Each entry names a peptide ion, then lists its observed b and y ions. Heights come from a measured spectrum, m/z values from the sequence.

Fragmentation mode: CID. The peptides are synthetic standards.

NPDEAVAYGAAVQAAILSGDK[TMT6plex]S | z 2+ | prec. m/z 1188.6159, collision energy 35
456.1725 = 2% "b4"
463.3078 = 27% "y2"
527.2096 = 9% "b5"
578.3347 = 3% "y3"
626.2780 = 16% "b6"
635.3562 = 38% "y4"
659.3824 = 2% "y11 2+"
697.3151 = 20% "b7"
722.3882 = 52% "y5"
730.4196 = 7% "y13 2+"
835.4723 = 83% "y6"
840.4619 = 5% "y15 2+"
860.3785 = 21% "b8"
875.9805 = 1% "y16 2+"
917.4000 = 16% "b9"
925.5147 = 5% "y17 2+"
948.5563 = 51% "y7"
988.4371 = 32% "b10"
1019.5934 = 57% "y8"
1025.5546 = 8% "y19 2+"
1059.4741 = 41% "b11"
1083.0680 = 21% "y20 2+"
1090.6306 = 52% "y9"
1131.5944 = 17% "y21 2+"
1136.0946 = 34% "b21 2+"
1158.5426 = 51% "b12"
1218.6891 = 68% "y10"
1286.6012 = 14% "b13"
1317.7576 = 100% "y11"
1357.6383 = 21% "b14"
1388.7947 = 51% "y12"
1428.6754 = 22% "b15"
1459.8318 = 21% "y13"
1516.8533 = 74% "y14"
1541.7594 = 28% "b16"
1654.8435 = 26% "b17"
1679.9166 = 31% "y15"
1741.8755 = 12% "b18"
1750.9537 = 26% "y16"
1798.8970 = 1% "b19"
1850.0221 = 3% "y17"
1913.9240 = 4% "b20"
1921.0592 = 2% "y18"

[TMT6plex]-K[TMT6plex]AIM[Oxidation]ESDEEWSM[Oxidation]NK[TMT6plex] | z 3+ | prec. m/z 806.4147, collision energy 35
376.2757 = 11% "y1"
386.2783 = 22% "b3 2+"
490.3187 = 33% "y2"
524.3173 = 11% "b5 2+"
625.3467 = 67% "b7 2+"
637.3541 = 22% "y3"
658.4652 = 22% "b2"
689.8680 = 33% "b8 2+"
724.3861 = 67% "y4"
754.3893 = 100% "b9 2+"
847.4290 = 89% "b10 2+"
890.9450 = 44% "b11 2+"
910.4654 = 33% "y5"
964.4627 = 22% "b12 2+"
1021.4842 = 22% "b13 2+"
1039.5081 = 11% "y6"
1168.5505 = 22% "y7"

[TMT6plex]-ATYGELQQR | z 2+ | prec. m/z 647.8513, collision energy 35
301.2073 = 21% "b1"
303.1775 = 5% "y2"
337.1850 = 1% "y5 2+"
402.2550 = 17% "b2"
431.2361 = 4% "y3"
544.3202 = 64% "y4"
565.3184 = 16% "b3"
622.3398 = 12% "b4"
673.3628 = 3% "y5"
730.3842 = 24% "y6"
751.3824 = 100% "b5"
864.4664 = 41% "b6"
893.4476 = 24% "y7"
992.5250 = 35% "b7"
994.4952 = 48% "y8"
1120.5836 = 19% "b8"

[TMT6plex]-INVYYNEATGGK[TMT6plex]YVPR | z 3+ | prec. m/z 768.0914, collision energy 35
272.1717 = 16% "y2"
343.2543 = 30% "b1"
371.2401 = 6% "y3"
446.2843 = 3% "y5 2+"
457.2972 = 34% "b2"
474.7950 = 7% "y6 2+"
503.3058 = 21% "y7 2+"
534.3035 = 14% "y4"
553.8296 = 24% "y8 2+"
556.3656 = 45% "b3"
589.3481 = 100% "y9 2+"
653.8694 = 15% "y10 2+"
719.4290 = 75% "b4"
792.4226 = 17% "y12 2+"
873.9543 = 46% "y13 2+"
882.4922 = 35% "b5"
884.9854 = 25% "b12 2+"
891.5613 = 6% "y5"
923.4885 = 39% "y14 2+"
948.5828 = 16% "y6"
966.5170 = 33% "b13 2+"
980.5099 = 81% "y15 2+"
996.5352 = 22% "b6"
1005.6043 = 29% "y7"
1016.0512 = 92% "b14 2+"
1064.5776 = 52% "b15 2+"
1106.6520 = 29% "y8"
1125.5778 = 42% "b7"
1177.6891 = 17% "y9"
1196.6149 = 9% "b8"
1297.6626 = 5% "b9"
1306.7317 = 7% "y10"
1354.6841 = 2% "b10"
1411.7056 = 3% "b11"
1420.7745 = 10% "y11"
1583.8379 = 6% "y12"
1746.9012 = 5% "y13"

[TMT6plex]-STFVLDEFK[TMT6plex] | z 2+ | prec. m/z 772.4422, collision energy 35
317.2022 = 10% "b1"
376.2757 = 32% "y1"
418.2499 = 10% "b2"
490.2867 = 2% "y6 2+"
523.3442 = 42% "y2"
563.8209 = 1% "y7 2+"
565.3184 = 39% "b3"
614.3448 = 3% "y8 2+"
652.3867 = 100% "y3"
664.3867 = 51% "b4"
777.4708 = 8% "b5"
880.4977 = 43% "y5"
892.4977 = 95% "b6"
979.5662 = 21% "y6"
1021.5403 = 27% "b7"
1126.6345 = 17% "y7"
1168.6088 = 12% "b8"
1227.6823 = 13% "y8"

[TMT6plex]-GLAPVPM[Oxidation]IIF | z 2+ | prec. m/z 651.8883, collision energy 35
279.1703 = 6% "y2"
471.3128 = 29% "b3"
568.3656 = 6% "b4"
636.3425 = 65% "y5"
667.4340 = 100% "b5"
832.4637 = 18% "y7"
911.5222 = 9% "b7"
1024.6062 = 24% "b8"

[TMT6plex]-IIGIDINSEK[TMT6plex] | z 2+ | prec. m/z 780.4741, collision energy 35
343.2543 = 47% "b1"
376.2757 = 26% "y1"
456.3383 = 34% "b2"
505.3183 = 8% "y2"
513.3598 = 33% "b3"
592.3503 = 18% "y3"
626.4438 = 26% "b4"
706.3933 = 30% "y4"
741.4708 = 100% "b5"
819.4774 = 91% "y5"
854.5549 = 16% "b6"
934.5043 = 46% "y6"
968.5978 = 11% "b7"
1047.5884 = 13% "y7"
1055.6299 = 5% "b8"
1104.6099 = 66% "y8"
1184.6724 = 18% "b9"
1217.6938 = 66% "y9"

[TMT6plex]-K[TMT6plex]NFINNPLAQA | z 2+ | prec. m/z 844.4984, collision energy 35
499.2875 = 10% "y5"
538.3369 = 9% "b5 2+"
587.4281 = 8% "b1"
595.3583 = 66% "b6 2+"
613.3304 = 2% "y6"
643.8847 = 49% "b7 2+"
700.4268 = 91% "b8 2+"
701.4710 = 46% "b2"
727.3734 = 11% "y7"
735.9453 = 100% "b9 2+"
799.9746 = 75% "b10 2+"
848.5394 = 4% "b3"
961.6235 = 13% "b4"
1075.6664 = 14% "b5"
1189.7094 = 37% "b6"
1399.8462 = 4% "b8"
1470.8833 = 8% "b9"

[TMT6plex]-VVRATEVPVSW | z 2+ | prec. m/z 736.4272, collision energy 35
292.1292 = 31% "y2"
329.2386 = 5% "b1"
378.7501 = 2% "b5 2+"
428.3070 = 2% "b2"
443.2714 = 35% "b6 2+"
488.2504 = 31% "y4"
492.8056 = 26% "b7 2+"
541.3320 = 57% "b8 2+"
572.3115 = 4% "y10 2+"
584.4081 = 8% "b3"
587.3188 = 7% "y5"
590.8662 = 84% "b9 2+"
634.3822 = 93% "b10 2+"
655.4453 = 4% "b4"
716.3614 = 1% "y6"
756.4929 = 3% "b5"
885.5355 = 45% "b6"
984.6039 = 100% "b7"
1044.5472 = 3% "y9"
1081.6567 = 2% "b8"
1143.6157 = 11% "y10"
1180.7251 = 29% "b9"
1267.7572 = 6% "b10"

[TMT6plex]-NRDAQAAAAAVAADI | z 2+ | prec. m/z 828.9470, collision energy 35
389.2031 = 1% "y4"
478.7592 = 6% "b7 2+"
488.2715 = 1% "y5"
500.3142 = 2% "b2"
514.2778 = 13% "b8 2+"
549.7963 = 30% "b9 2+"
585.3149 = 79% "b10 2+"
615.3412 = 17% "b3"
634.8491 = 67% "b11 2+"
670.3676 = 62% "b12 2+"
686.3783 = 1% "b4"
701.3828 = 4% "y8"
705.8862 = 38% "b13 2+"
763.3997 = 100% "b14 2+"
772.4199 = 5% "y9"
814.4369 = 3% "b5"
885.4740 = 3% "b6"
956.5111 = 9% "b7"
1027.5482 = 7% "b8"
1042.5527 = 5% "y12"
1098.5853 = 8% "b9"
1169.6224 = 8% "b10"
1268.6909 = 6% "b11"
1339.7280 = 2% "b12"

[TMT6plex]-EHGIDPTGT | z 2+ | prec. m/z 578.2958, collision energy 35
278.1347 = 2% "y3"
359.2128 = 3% "b1"
375.1874 = 37% "y4"
391.2057 = 25% "b5 2+"
439.7321 = 6% "b6 2+"
490.2144 = 32% "y5"
496.2717 = 15% "b2"
518.7667 = 36% "b8 2+"
553.2932 = 4% "b3"
660.3199 = 2% "y7"
666.3773 = 30% "b4"
781.4042 = 100% "b5"
797.3788 = 2% "y8"
878.4570 = 1% "b6"

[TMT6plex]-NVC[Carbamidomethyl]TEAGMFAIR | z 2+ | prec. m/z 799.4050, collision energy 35
288.2030 = 4% "y2"
344.2131 = 59% "b1"
359.2401 = 7% "y3"
443.2816 = 36% "b2"
447.7287 = 1% "y8 2+"
506.3085 = 11% "y4"
578.2679 = 3% "y10 2+"
603.3122 = 30% "b3"
627.8021 = 11% "y11 2+"
637.3490 = 6% "y5"
694.3705 = 28% "y6"
704.3599 = 20% "b4"
765.4076 = 100% "y7"
833.4025 = 67% "b5"
894.4502 = 26% "y8"
904.4396 = 29% "b6"
961.4611 = 65% "b7"
995.4979 = 39% "y9"
1092.5016 = 44% "b8"
1155.5286 = 88% "y10"
1239.5699 = 28% "b9"
1254.5969 = 48% "y11"
1310.6071 = 36% "b10"
1423.6912 = 27% "b11"

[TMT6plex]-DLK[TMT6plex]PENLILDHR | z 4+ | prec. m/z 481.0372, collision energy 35
156.5926 = 1% "y2 2+"
175.1190 = 1% "y1"
270.6481 = 5% "y4 2+"
312.1779 = 21% "y2"
327.1901 = 5% "y5 2+"
383.7321 = 2% "y6 2+"
408.2732 = 38% "b3 2+"
427.2048 = 9% "y3"
440.7536 = 1% "y7 2+"
521.3209 = 8% "b5 2+"
540.2889 = 47% "y4"
578.3423 = 46% "b6 2+"
634.8843 = 100% "b7 2+"
653.3729 = 11% "y5"
691.4264 = 24% "b8 2+"
805.4819 = 3% "b10 2+"